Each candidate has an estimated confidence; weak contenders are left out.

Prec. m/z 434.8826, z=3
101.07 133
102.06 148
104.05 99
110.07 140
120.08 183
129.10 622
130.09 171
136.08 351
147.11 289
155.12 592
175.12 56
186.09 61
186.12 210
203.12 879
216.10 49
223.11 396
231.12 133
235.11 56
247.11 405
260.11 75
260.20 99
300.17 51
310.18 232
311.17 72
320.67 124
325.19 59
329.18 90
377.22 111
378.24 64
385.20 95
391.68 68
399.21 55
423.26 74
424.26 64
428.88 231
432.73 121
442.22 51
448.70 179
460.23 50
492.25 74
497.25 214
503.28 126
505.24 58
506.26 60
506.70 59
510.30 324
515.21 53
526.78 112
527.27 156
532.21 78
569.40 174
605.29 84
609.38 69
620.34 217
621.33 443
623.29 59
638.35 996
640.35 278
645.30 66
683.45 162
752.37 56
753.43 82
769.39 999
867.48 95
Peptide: QYEELHNLEK 98%
Modified residues: none
Error: +0.6 ppm
Explained intensity: 30%
Backbone bonds with an ion: 5 of 9
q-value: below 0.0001
Organism: Cellulophaga lytica
Observed mass: 1301.626 Da
Order not shown by the fragments: Q1-Y2, N7-E9
Explained peaks:
101.07 a1+
102.06 E immonium
110.07 H immonium
129.10 y1-H2O+
130.09 y1-NH3+
136.08 Y immonium
147.11 y1+
320.67 y5++
377.22 y6++
391.68 b6-H2O++
428.88 p-H2O+++
432.73 y7-H2O++
448.70 b7-H2O++
497.25 y8-H2O++
503.28 y4+
505.24 b8-H2O++
506.26 y8++
532.21 b4-H2O+
640.35 y5+
645.30 b5-H2O+
753.43 y6+

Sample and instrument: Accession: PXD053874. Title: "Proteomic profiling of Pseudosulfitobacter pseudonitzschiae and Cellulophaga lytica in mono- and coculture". Organisms in this study: Cellulophaga lytica and Pseudosulfitobacter pseudonitzschiae. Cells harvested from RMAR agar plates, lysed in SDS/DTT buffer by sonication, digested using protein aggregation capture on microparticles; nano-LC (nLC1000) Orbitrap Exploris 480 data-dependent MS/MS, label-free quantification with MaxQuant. The sample: material: cells from agar colonies; medium: RMAR agar (1.2% agar). Peptides were produced with trypsin as the protease. The instrument in this experiment was Orbitrap Exploris 480; ions were fragmented by HCD.